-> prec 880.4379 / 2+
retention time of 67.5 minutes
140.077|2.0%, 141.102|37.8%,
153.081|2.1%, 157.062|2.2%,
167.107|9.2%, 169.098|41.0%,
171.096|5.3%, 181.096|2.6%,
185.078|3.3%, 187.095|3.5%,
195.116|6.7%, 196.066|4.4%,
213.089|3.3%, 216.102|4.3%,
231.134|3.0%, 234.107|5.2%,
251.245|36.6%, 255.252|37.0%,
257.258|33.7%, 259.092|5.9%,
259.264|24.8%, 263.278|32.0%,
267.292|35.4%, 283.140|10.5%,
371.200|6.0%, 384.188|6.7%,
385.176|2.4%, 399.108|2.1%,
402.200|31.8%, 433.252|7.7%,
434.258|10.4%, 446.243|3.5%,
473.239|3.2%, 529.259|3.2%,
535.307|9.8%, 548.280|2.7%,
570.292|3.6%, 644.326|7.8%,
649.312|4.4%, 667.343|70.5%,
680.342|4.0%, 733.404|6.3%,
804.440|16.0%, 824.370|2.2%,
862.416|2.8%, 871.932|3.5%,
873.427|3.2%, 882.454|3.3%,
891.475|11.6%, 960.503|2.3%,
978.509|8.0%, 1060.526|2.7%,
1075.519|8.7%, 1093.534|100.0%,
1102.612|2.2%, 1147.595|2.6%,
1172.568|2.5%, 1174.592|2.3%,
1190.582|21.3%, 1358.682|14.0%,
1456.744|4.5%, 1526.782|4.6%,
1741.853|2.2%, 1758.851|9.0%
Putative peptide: [TMTpro]-ETPTASSDPPAPANT, 0.99
Molecular formula: C68[13C]7H119N17[15N]2O29; Monoisotopic mass: 1758.8597 Da; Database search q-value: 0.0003; Protein: ATP-dependent Clp protease proteolytic subunit (Clpp, G3HCK3); Protein positions: 258-272; Precursor neutral mass: 1758.861 Da; Order taken from the database: P3-T4, P12-A13, N14-T15
Assigned peaks:
- b8, 1093.534
- y7, 667.343
- PA internal, 169.098
- PA-CO internal, 141.102
- y4, 402.200
- b9, 1190.582
- b5, 804.440
- b11, 1358.682
- b6, 891.475
- PAN internal, 283.140
- b1, 434.258
- b2, 535.307
- b8-H2O, 1075.519
- b7, 978.509
- y4-H2O, 384.188
- b4, 733.404
- y2, 234.107
- b13, 1526.782
- y2-H2O, 216.102
- y6, 570.292
- precursor-NH3 2+, 871.932
- DP internal, 213.089
- y5, 473.239
- PPAPAN internal, 548.280
- b9-H2O, 1172.568
- y4-NH3, 385.176
- b7-H2O, 960.503

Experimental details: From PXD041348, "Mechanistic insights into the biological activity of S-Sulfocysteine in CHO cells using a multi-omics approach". Species sampled: Cricetulus griseus. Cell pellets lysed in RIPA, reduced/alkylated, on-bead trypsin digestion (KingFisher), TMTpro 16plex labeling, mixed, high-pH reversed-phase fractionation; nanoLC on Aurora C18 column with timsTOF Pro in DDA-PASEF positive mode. Recorded for this sample: run type: fraction series; strain: CHO-K1 GS; material: cells; extract: tryptic peptides, high pH reversed-phase fraction; fraction: fraction 1. The digest was prepared with trypsin. Measured on timsTOF Pro.